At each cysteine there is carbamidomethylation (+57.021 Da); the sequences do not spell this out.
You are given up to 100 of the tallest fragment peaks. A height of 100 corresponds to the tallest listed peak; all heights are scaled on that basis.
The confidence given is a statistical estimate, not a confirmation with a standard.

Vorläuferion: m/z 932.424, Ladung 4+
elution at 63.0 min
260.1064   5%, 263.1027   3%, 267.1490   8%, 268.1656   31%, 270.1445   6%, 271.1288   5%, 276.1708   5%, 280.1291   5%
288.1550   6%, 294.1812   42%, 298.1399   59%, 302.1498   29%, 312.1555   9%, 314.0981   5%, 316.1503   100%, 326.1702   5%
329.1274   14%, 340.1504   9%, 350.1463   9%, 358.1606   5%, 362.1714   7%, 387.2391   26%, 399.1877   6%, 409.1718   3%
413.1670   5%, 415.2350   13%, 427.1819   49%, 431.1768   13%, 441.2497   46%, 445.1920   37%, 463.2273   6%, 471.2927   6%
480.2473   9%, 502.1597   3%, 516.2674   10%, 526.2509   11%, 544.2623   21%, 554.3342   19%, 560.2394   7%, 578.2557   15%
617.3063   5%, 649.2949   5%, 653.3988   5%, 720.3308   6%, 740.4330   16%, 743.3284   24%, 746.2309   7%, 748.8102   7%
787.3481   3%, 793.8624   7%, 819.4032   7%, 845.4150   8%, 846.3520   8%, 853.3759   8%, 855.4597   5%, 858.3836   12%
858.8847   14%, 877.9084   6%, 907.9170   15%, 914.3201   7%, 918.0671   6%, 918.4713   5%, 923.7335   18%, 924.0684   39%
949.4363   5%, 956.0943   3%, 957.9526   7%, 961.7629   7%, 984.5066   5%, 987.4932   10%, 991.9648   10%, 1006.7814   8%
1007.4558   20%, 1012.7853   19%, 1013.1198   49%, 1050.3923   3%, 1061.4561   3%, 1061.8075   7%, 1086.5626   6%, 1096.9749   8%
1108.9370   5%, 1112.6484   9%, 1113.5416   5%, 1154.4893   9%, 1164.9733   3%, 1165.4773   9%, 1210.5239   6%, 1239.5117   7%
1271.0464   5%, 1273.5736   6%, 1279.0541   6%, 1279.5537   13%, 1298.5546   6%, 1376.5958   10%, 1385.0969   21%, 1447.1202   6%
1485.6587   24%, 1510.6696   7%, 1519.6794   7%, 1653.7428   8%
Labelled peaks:
ion	m/z
y2 +FK	294.1812
y3 +F	441.2497
y4 +I	554.3342
y5 +V	653.3988
y6 +S	740.4330
y7 +D	855.4597
y8 +E	984.5066
y9 +E	1113.5416
y10 +C	1273.5736
y12 +PD	1485.6587
y12(2+)	743.3284
y14 +PA	1653.7428
y21(2+)	1210.5239
y22(2+) +H	1279.0541
y24(2+) +PD	1385.0969
y24(3+)	923.7335
y27(3+) +PGI	1012.7853
y28(3+) +F	1061.8075
b3 +DIS	316.1503
b4 +E	445.1920
b5 +V	544.2623
b14(2+)	787.3481
b16(2+) +AA	858.3836
b17(2+) +V	907.9170
y2-H2O	276.1708
b3-H2O	298.1399
b4-H2O	427.1819
b5-H2O	526.2509
b24-H2O(2+)	1298.5546
a3	288.1550
a5	516.2674
int(VC)	260.1064
int(PGI)	268.1656
int(FPG)	302.1498
int(IPD)	326.1702
int(CPA)	329.1274
int(PDH)	350.1463
int(FPGI)	415.2350
int(EDSV)	431.1768
int(IPDH)	463.2273
int(PGIPD)	480.2473
int(PDCE)	502.1597
int(PGIPDH)	617.3063
int(PDCEED)	746.2309
b16(2+)+i	858.8847
y24(3+)+i	924.0684
y27(3+)+i	1013.1198
y22(2+)+i	1279.5537
ID: DISEVFPGIPDHLDAAVVCPAPDCEEDSVIFFK + a calcium ion in place of two protons (+37.947 Da) (site open)
How sure: 0.90

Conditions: Cleavage enzyme: trypsin. Spectra from Q Exactive, fragmentation method HCD.